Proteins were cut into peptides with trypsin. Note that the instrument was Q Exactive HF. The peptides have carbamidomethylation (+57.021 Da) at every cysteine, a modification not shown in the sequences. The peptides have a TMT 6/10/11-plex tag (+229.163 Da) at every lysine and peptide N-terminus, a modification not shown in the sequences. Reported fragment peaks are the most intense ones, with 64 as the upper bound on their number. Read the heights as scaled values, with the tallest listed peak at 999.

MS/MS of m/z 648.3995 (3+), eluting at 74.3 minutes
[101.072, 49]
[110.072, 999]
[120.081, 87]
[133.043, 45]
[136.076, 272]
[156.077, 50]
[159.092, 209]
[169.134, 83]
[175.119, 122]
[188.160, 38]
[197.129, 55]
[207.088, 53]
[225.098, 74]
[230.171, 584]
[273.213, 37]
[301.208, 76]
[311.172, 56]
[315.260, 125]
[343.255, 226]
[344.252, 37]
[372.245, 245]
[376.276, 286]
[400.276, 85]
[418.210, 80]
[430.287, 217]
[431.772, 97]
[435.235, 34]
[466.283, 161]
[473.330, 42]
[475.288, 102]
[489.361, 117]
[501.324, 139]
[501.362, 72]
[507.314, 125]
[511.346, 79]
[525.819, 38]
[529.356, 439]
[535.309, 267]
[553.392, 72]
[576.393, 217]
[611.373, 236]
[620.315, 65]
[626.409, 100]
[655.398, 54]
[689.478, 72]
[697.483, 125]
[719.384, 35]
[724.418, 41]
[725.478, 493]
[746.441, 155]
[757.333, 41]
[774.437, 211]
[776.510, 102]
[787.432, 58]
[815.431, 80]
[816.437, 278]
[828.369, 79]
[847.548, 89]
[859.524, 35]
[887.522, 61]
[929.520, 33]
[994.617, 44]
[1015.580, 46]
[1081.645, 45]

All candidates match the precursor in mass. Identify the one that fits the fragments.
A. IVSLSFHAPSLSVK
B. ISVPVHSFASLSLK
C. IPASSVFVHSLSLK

Best fit: B

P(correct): 0.99
Peaks accounted for:
110.07,Imm-H
120.08,Imm-F
169.13,internal VP-CO
197.13,internal VP
207.09,internal HS-H2O
225.10,internal HS
230.17,tag ion
315.26,a1
343.26,b1
376.28,y1
430.29,b2
431.77,b6(2+)
466.28,b7-H2O(2+)
475.29,b7(2+)
489.36,y2
501.36,a3
511.35,b3-H2O
529.36,b3
576.39,y3
626.41,b4
689.48,y4
697.48,a5
725.48,b5
776.51,y5
847.55,y6
994.62,y7
1081.65,y8